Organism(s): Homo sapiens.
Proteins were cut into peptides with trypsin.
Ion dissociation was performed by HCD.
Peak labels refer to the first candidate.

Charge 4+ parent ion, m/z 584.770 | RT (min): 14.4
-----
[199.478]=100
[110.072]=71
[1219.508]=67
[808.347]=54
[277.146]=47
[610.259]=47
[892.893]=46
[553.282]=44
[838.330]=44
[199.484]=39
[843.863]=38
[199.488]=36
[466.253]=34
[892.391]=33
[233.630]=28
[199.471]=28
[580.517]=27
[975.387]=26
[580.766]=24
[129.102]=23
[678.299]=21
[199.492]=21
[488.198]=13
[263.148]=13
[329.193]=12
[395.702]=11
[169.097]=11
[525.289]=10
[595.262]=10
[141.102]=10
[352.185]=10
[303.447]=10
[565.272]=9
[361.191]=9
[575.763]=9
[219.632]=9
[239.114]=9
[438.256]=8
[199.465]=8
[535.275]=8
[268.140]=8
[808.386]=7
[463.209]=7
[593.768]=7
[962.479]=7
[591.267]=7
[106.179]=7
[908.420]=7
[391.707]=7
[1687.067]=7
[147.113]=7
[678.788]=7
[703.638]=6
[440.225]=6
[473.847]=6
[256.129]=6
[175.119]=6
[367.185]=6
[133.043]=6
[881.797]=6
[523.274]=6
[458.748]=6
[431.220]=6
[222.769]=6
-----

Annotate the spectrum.
175.12 [y1], 463.21 [y3], 591.27 [y4], 678.30 [y5], 838.33 [y6], 975.39 [y7], 488.20 [y7^2+], 1219.51 [y9], 610.26 [y9^2+], 678.79 [y10^2+], 808.35 [y13^2+], 843.86 [y14^2+], 892.39 [y15^2+], 595.26 [y15^3+], 329.19 [b3], 466.25 [b4], 233.63 [b4^2+], 553.28 [b5], 277.15 [b5^2+], 361.19 [b7^2+], 440.23 [b9^2+], 535.28 [b5-H2O], 268.14 [b5-H2O^2+], 352.19 [b7-H2O^2+], 395.70 [b8-H2O^2+], 431.22 [b9-H2O^2+], 962.48 [b10-H2O], 438.26 [a4], 525.29 [a5], 580.52 [prec-NH3^4+], 141.10 [internal PA-CO], 169.10 [internal PA], 239.11 [internal TH], 256.13 [internal SPA], 565.27 [internal PASATH], 110.07 [imm(H)], 133.04 [imm(C(cam))], 580.77 [prec-NH3^4+ iso1], 892.89 [y15^2+ iso1]

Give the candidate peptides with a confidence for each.
RTAHSPASATHPFHC[Carbamidomethyl]SQC[Carbamidomethyl]QR - very high, 99%

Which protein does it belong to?
Zinc finger protein 526 (ZNF526, Q8TF50), residues 293 to 312.

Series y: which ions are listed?
y1, y3, y4, y5, y6, y7, y9, y10, y13, y14 and y15.